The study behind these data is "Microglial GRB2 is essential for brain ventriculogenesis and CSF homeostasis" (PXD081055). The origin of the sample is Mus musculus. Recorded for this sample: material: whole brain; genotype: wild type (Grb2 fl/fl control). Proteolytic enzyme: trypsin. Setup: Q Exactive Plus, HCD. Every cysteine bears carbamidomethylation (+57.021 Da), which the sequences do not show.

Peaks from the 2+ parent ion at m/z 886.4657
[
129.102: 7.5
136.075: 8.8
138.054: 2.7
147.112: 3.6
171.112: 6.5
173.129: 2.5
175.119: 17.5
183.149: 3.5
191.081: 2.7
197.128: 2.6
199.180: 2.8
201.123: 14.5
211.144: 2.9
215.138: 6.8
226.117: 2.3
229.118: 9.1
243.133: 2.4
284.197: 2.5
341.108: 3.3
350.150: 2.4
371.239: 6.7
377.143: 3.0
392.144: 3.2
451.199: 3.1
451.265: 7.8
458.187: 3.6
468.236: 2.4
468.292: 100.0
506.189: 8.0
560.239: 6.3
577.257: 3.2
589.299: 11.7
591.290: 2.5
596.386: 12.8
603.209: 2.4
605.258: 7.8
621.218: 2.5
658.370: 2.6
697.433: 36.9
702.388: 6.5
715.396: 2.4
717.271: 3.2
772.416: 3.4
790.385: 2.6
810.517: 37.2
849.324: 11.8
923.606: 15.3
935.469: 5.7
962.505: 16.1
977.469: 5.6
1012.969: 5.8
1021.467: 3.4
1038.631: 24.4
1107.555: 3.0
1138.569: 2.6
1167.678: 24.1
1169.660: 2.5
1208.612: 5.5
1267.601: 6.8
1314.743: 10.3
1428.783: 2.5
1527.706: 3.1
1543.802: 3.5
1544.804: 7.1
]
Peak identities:
| m/z | ion |
|---|---|
| 175.119 | y1 +R |
| 371.239 | y3 +PV |
| 468.292 | y4 +P |
| 596.386 | y5 +K |
| 697.433 | y6 +T |
| 810.517 | y7 +I |
| 923.606 | y8 +I |
| 1038.631 | y9 +D |
| 1167.678 | y10 +E |
| 1314.743 | y11 +F |
| 1428.783 | y12 +N |
| 1543.802 | y13 +D |
| 772.416 | y13 2+ |
| 229.118 | b2 +VE |
| 458.187 | b4 +DN |
| 605.258 | b5 +F |
| 849.324 | b7 +ED |
| 451.265 | y4-NH3 |
| 717.271 | b6-NH3 |
| 201.123 | a2 |
| 577.257 | a5 |
| 197.128 | internal PV |
| 215.138 | internal IT |
| 377.143 | internal DNF |
| 392.144 | internal FED |
| 506.189 | internal EDNF |
Possible sequences:
1. VEDNFEDIITKPPVR (prob. 99%)
Modifications: none | Molecular formula: C79H126N20O26 | Precursor mass error: +0.9 ppm | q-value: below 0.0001 | From protein: Cytoplasmic dynein 1 light intermediate chain 1 (Dync1li1, Q8R1Q8) | Protein positions: 345-359 | Taxon: Mus musculus | Observed mass: 1770.917 Da | Order not fixed by the main ion series: V1-E2, P13-V14